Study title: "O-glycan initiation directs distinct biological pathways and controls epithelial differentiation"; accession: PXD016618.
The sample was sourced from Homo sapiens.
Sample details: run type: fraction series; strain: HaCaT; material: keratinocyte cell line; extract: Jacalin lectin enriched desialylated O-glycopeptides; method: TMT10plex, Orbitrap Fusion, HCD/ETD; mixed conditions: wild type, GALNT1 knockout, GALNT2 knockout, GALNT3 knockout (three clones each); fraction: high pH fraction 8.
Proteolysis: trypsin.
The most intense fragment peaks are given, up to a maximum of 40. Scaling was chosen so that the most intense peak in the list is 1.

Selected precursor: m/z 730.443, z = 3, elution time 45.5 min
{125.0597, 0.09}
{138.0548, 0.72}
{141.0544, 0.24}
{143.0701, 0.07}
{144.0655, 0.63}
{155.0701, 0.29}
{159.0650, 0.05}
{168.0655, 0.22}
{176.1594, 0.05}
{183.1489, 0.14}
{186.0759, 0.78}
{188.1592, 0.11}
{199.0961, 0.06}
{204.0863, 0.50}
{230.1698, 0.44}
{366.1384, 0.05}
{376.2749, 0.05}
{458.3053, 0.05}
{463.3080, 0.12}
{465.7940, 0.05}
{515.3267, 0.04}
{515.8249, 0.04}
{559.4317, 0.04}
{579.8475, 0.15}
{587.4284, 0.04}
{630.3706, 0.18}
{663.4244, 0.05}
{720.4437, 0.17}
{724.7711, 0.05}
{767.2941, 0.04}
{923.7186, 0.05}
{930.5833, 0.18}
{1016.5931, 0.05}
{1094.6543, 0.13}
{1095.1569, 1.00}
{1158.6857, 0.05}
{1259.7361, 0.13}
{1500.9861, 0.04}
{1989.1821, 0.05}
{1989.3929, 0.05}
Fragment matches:
y1: 376.27
y2: 463.31
y4: 663.42
y5: 720.44
y7: 930.58
y7 2+: 465.79
b1: 587.43
b4 2+: 458.31
b5 2+: 515.33
b6: 1158.69
b6 2+: 579.85
b7: 1259.74
b7 2+: 630.37
a1: 559.43
precursor-NH3 3+: 724.77
precursor 2+: 1095.16
cleaved tag: 230.17
b5 2+ 13C: 515.82
First choice: (+229.16)-K(+229.16)QSINETPLGSLSK(+229.16), firm
Explained intensity: 39%
Cleavages seen: 9 of 13
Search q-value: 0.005
Protein match: Polypeptide N-acetylgalactosaminyltransferase 5 (GALNT5, Q7Z7M9)
Location: 290-303
Organism: Homo sapiens
Neutral mass: 2188.307 Da
Order not fixed by the main ion series: Q2-I4, P8-L9, S11-L12